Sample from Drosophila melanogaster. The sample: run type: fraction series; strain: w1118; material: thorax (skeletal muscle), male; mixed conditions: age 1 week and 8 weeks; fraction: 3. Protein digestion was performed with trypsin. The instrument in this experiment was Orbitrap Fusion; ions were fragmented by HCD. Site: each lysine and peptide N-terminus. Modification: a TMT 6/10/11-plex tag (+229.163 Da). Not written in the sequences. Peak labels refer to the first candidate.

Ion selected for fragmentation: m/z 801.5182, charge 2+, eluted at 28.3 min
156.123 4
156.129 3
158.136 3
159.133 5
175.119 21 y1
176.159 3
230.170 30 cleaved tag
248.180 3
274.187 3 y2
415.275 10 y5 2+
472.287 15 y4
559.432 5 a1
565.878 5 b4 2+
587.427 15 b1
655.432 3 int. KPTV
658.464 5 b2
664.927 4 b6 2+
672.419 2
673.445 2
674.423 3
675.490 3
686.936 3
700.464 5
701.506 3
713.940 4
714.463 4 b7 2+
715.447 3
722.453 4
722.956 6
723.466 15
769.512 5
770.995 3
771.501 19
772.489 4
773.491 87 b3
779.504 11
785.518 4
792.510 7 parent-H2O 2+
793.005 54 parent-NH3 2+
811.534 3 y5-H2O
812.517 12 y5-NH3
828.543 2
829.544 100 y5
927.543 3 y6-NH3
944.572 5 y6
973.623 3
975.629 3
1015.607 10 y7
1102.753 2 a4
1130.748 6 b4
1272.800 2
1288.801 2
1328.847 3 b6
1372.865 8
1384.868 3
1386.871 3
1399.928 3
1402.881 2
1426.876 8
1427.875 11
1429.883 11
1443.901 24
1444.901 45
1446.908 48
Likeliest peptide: KADKPTVR [0.99]
Formula: C63[13C]12H131N16[15N]3O18 | Monoisotopic mass: 1601.0233 Da | Error: -0.9 ppm | Bond coverage: 6 of 7 | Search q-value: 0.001 | Protein: NADH dehydrogenase [ubiquinone] iron-sulfur protein 3, mitochondrial (ND-30, Q9VZU4)